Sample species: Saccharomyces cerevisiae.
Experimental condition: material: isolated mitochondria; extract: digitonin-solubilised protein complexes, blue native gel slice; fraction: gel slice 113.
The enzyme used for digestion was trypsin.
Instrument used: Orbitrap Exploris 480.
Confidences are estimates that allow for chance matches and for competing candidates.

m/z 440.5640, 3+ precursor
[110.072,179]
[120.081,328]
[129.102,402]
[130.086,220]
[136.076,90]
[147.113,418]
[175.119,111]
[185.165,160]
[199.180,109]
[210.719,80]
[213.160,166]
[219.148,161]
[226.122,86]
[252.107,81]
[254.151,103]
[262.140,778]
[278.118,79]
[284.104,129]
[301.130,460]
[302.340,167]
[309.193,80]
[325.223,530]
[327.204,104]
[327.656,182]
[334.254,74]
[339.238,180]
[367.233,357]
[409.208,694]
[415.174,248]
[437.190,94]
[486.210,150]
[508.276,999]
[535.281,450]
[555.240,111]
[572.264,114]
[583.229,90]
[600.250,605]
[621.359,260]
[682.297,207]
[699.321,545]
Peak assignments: 110.072 -> imm. H; 120.081 -> imm. F; 129.102 -> y1-H2O; 130.086 -> y1-NH3; 136.076 -> imm. Y; 147.113 -> y1; 185.165 -> int. VI-CO; 213.160 -> int. VI; 252.107 -> int. HN; 262.140 -> y2; 301.130 -> b2; 327.204 -> int. NVI; 409.208 -> y3; 415.174 -> b3; 437.190 -> int. HNAN; 486.210 -> b4; 508.276 -> y4; 583.229 -> b5-NH3; 600.250 -> b5; 621.359 -> y5; 682.297 -> b6-NH3; 699.321 -> b6
Call: YHNANVIVFDK
Estimated probability: 0.99
PTMs: none
Molecular formula: C61H90N16O17
Explained intensity: 70%
Bond coverage: 9 of 10
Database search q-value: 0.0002
Organism: Saccharomyces cerevisiae